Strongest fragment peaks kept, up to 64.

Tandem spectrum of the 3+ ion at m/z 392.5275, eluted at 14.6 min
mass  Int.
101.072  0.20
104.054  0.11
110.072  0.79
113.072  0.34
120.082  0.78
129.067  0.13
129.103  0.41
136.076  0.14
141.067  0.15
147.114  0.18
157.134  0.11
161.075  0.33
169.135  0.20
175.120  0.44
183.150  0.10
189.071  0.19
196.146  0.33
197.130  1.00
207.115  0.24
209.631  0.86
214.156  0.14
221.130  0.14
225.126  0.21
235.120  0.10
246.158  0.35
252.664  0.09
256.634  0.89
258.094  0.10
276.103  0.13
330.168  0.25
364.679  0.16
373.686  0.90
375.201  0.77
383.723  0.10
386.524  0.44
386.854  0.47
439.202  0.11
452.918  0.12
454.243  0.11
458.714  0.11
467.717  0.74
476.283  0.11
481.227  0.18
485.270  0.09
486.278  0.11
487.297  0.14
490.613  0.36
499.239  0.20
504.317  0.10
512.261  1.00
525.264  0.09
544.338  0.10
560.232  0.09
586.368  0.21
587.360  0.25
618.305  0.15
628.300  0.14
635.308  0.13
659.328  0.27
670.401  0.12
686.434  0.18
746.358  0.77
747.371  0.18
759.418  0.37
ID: QLGMSFHEAR
Confidence: 0.99
Monoisotopic mass: 1174.5553 Da
Intensity explained: 58%
Bonds covered: 8 of 9
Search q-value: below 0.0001
Protein: Homeodomain-like (DEACI_0869, A0A8S0XVC5)
Location: 138-147
Taxon: Acididesulfobacillus acetoxydans
Explained peaks:
mz,ion
101.072,a1
104.054,immonium M
110.072,immonium H
120.082,immonium F
161.075,int(GM-CO)
175.120,y1
189.071,int(GM)
214.156,a2
225.126,b2-NH3
246.158,y2
256.634,y4 2+
258.094,int(GMS-H2O)
276.103,int(GMS)
330.168,y5 2+
364.679,y6-H2O 2+
373.686,y6 2+
375.201,y3
386.524,prec-H2O 3+
386.854,prec-NH3 3+
439.202,y7 2+
458.714,y8-H2O 2+
467.717,y8 2+
499.239,b5-H2O
512.261,y4
659.328,y5
746.358,y6

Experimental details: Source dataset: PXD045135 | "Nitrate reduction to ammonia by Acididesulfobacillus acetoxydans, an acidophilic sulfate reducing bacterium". The sample derives from Acididesulfobacillus acetoxydans. The sample: strain: DSM 29876; material: cells; medium: anoxic basal medium with glycerol and yeast extract; time: mid-exponential phase; treatment: nitrate as electron acceptor (20 mM nitrate). The enzyme used for digestion was trypsin. Fragment spectra were generated by HCD and measured on Orbitrap Exploris 480.